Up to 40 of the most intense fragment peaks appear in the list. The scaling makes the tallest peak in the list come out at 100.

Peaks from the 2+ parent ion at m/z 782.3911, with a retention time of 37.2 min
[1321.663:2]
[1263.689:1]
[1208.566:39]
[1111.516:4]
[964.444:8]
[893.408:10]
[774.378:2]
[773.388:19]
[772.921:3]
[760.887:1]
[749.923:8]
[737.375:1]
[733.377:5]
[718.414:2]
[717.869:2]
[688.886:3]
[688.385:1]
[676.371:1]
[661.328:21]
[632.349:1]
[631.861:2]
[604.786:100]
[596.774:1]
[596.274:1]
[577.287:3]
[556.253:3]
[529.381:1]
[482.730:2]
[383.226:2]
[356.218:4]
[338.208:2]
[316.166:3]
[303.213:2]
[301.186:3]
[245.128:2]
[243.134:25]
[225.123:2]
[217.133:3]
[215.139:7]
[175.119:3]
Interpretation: ELLPFAC(cam)GVC(cam)NKR
Confidence: 99%
Modified residues: carbamidomethylation on C7 and carbamidomethylation on C10
Molecular formula: C67H110N20O19S2
Explained intensity: 88%
Neutral mass: 1562.768 Da
Residues the ladder does not order: G8-V9, C10-N11
Explained peaks: 175.119 is y_1, 303.213 is y_2, 577.287 is y_4, 733.377 is y_6, 893.408 is y_7, 964.444 is y_8, 482.730 is y_8++, 1111.516 is y_9, 1208.566 is y_10, 604.786 is y_10++, 661.328 is y_11++, 717.869 is y_12++, 243.134 is b_2, 356.218 is b_3, 596.274 is y_10-NH3++, 225.123 is b_2-H2O, 338.208 is b_3-H2O, 215.139 is a_2, 773.388 is precursor-H2O++, 217.133 is internal PF-CO, 245.128 is internal PF, 316.166 is internal PFA, 596.774 is y_10-NH3++ 13C

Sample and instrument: Recorded for this sample: run type: standard. Fragmentation mode: HCD. The peptides are synthetic standards.